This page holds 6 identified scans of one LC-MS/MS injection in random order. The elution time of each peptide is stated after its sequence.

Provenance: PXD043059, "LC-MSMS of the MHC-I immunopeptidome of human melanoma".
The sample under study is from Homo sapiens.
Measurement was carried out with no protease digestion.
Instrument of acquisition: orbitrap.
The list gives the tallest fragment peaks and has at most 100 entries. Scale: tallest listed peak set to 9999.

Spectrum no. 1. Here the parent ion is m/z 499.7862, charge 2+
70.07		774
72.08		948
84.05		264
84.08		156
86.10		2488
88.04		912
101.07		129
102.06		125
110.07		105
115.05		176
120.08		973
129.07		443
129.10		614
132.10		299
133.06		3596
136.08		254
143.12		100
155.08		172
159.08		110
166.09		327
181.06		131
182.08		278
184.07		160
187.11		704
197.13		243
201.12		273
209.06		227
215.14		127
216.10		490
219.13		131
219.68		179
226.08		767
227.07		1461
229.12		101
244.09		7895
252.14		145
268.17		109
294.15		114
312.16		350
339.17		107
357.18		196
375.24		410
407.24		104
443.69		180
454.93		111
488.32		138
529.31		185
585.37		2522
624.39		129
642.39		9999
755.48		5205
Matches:
* DQIGPLRSL | 99%
Interpreted peaks: 642.39 is y6, 244.09 is b2, 755.48 is y7, 585.37 is y5, 86.10 is Imm-L/I, 227.07 is b2-NH3, 88.04 is a1, 70.07 is Imm-P, 226.08 is b2-H2O, 216.10 is a2, 375.24 is y3, 132.10 is y1, 201.12 is y2-H2O, 84.05 is Imm-Q-NH3, 357.18 is b3, 155.08 is internal-GP, 488.32 is y4, 219.13 is y2, 624.39 is y6-H2O, 101.07 is Imm-Q, 268.17 is internal-IGP, 339.17 is b3-H2O
Retention time: 72.5 min

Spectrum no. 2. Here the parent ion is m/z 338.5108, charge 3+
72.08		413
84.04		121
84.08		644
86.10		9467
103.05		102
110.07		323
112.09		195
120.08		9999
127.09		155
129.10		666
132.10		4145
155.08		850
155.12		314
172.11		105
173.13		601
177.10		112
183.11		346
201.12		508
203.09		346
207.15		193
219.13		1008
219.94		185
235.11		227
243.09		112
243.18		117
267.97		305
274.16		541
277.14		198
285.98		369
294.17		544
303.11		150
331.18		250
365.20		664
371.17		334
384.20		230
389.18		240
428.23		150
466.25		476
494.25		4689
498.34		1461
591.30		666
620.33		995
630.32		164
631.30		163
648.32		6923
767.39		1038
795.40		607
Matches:
* RHAEPGFSL | 99%
Interpreted peaks: 120.08 is Imm-F, 86.10 is Imm-L/I, 648.32 is b6, 494.25 is b4, 132.10 is y1, 767.39 is a7, 219.13 is y2, 620.33 is a6, 155.08 is internal-PG, 591.30 is b5, 365.20 is b3, 795.40 is b7, 294.17 is b2, 201.12 is y2-H2O, 466.25 is a4, 110.07 is Imm-H, 389.18 is internal-PGFS, 235.11 is internal-FS, 277.14 is b2-NH3, 112.09 is Imm-R-NH3, 630.32 is b6-H2O, 631.30 is b6-NH3, 127.09 is internal-PG-CO, 84.04 is Imm-E-H2O
Retention time: 52.3 min

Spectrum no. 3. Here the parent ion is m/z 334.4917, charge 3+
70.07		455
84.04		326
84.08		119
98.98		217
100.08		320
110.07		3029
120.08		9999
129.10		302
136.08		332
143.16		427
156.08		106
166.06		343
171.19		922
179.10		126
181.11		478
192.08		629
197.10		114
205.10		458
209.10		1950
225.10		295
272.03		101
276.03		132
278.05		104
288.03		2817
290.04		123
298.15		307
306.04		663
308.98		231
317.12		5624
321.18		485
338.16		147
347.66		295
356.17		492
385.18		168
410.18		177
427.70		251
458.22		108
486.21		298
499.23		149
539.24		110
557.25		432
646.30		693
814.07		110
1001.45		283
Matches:
* FAHFNSHAA | 99%
Interpreted peaks: 120.08 is Imm-F, 110.07 is Imm-H, 209.10 is internal-AH, 646.30 is y6, 356.17 is b3, 181.11 is internal-AH-CO, 298.15 is y3, 486.21 is internal-HFNS, 225.10 is internal-SH, 1001.45 is prec, 427.70 is y8^2+, 410.18 is internal-NSHA, 385.18 is y4, 499.23 is y5, 338.16 is b3-H2O, 197.10 is internal-SH-CO
Retention time: 34.2 min

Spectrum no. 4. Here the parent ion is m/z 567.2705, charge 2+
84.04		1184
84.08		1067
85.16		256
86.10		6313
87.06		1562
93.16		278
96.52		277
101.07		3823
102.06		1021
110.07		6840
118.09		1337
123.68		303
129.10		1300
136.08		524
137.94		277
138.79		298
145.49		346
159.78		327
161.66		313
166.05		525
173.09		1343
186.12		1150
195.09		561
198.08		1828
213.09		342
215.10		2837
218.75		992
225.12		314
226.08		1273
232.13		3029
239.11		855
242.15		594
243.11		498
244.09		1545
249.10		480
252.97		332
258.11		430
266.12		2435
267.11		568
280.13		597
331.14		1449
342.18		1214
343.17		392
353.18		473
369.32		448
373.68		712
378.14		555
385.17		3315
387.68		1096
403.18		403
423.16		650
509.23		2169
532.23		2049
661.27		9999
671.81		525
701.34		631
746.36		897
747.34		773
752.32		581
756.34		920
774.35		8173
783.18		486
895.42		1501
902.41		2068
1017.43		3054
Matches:
* HQHEEIQNV | 99%
Interpreted peaks: 661.27 is b5, 774.35 is b6, 110.07 is Imm-H, 86.10 is Imm-L/I, 101.07 is Imm-Q, 385.17 is b3-H2O, 232.13 is y2, 215.10 is y2-NH3, 266.12 is b2, 902.41 is b7, 532.23 is b4, 87.06 is Imm-N, 331.14 is b5^2+, 118.09 is y1, 342.18 is y3-H2O, 84.04 is Imm-E-H2O, 387.68 is b6^2+, 102.06 is Imm-E, 756.34 is b6-H2O, 746.36 is a6, 239.11 is internal-HE-CO, 242.15 is internal-IQ, 267.11 is internal-HE, 243.11 is internal-QN, 249.10 is b2-NH3, 403.18 is b3
Retention time: 27.9 min

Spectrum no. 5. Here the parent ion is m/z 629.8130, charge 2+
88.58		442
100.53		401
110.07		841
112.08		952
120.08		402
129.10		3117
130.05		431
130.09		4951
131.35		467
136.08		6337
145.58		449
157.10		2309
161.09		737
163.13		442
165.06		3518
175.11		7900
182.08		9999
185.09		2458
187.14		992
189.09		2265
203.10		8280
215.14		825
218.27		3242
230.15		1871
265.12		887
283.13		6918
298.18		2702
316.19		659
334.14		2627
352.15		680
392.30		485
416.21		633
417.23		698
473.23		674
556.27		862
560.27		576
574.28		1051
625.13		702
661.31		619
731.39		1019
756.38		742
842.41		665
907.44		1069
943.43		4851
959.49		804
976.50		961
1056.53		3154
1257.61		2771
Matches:
* TTITKADGTSTY | 99%
Interpreted peaks: 182.08 is y1, 203.10 is b2, 175.11 is a2, 283.13 is y2, 136.08 is Imm-Y, 943.43 is y9, 1056.53 is y10, 298.18 is b3-H2O, 185.09 is b2-H2O, 189.09 is internal-TS, 230.15 is internal-TK, 731.39 is b7, 187.14 is internal-TI-CO, 976.50 is b10, 265.12 is y2-H2O, 215.14 is internal-TI, 161.09 is internal-TS-CO, 417.23 is b4, 352.15 is y3-H2O, 316.19 is b3, 416.21 is internal-TKAD
Retention time: 37.6 min

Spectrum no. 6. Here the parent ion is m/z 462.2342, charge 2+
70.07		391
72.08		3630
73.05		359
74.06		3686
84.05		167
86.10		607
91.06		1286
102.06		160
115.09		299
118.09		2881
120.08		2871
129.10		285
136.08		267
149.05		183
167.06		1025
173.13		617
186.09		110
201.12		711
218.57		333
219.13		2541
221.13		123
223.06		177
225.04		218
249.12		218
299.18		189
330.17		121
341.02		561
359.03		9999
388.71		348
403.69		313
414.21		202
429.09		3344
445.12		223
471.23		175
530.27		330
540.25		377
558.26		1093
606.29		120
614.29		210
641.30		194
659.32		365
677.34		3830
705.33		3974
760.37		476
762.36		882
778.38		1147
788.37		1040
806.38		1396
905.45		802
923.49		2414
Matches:
* AARDGSFTV | 99%
Interpreted peaks: 705.33 is b7, 677.34 is a7, 74.06 is Imm-T, 72.08 is Imm-V, 118.09 is y1, 120.08 is Imm-F, 219.13 is y2, 806.38 is b8, 778.38 is a8, 558.26 is b6, 788.37 is b8-H2O, 201.12 is y2-H2O, 540.25 is b6-H2O, 530.27 is a6, 403.69 is b8^2+, 115.09 is a2, 414.21 is b4, 299.18 is b3, 471.23 is b5
Retention time: 46.5 min